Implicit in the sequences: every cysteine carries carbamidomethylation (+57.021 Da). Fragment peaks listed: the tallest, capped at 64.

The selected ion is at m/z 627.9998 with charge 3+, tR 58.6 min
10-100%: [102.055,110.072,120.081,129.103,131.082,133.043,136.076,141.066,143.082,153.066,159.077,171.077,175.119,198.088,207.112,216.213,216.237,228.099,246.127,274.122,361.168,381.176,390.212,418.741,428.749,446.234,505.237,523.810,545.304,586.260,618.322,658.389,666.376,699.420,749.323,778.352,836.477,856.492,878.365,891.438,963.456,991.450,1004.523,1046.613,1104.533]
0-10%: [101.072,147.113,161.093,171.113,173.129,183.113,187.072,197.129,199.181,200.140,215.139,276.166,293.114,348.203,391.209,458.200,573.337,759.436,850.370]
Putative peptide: ASGTSFN(deam)AVPLHPNTVLR - 85%
Modifications: deamidation on N7
Calculated monoisotopic mass: 1880.9745 Da
Intensity explained: 25%
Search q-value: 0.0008
Protein's organism: Mus musculus
Stretches of unproven order: A1-S2, G3-F6, N7-V9, P10-L11, P13-L17
Annotation: [(110.072, "immonium H"), (120.081, "immonium F"), (131.082, "a_2"), (141.066, "b_2-H2O"), (159.077, "b_2"), (175.119, "y_1"), (198.088, "b_3-H2O"), (348.203, "internal PLH"), (418.741, "y_7++"), (523.810, "y_9++"), (666.376, "y_12++"), (699.420, "y_6"), (836.477, "y_7"), (1046.613, "y_9")]

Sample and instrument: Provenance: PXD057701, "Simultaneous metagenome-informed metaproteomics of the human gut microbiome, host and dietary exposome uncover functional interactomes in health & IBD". Organisms in this study: Homo sapiens and Mus musculus. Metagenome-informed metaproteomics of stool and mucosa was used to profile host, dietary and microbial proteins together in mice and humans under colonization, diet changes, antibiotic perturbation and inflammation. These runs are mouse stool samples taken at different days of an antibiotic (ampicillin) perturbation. Cleavage enzyme: trypsin. Spectra were acquired by HCD fragmentation.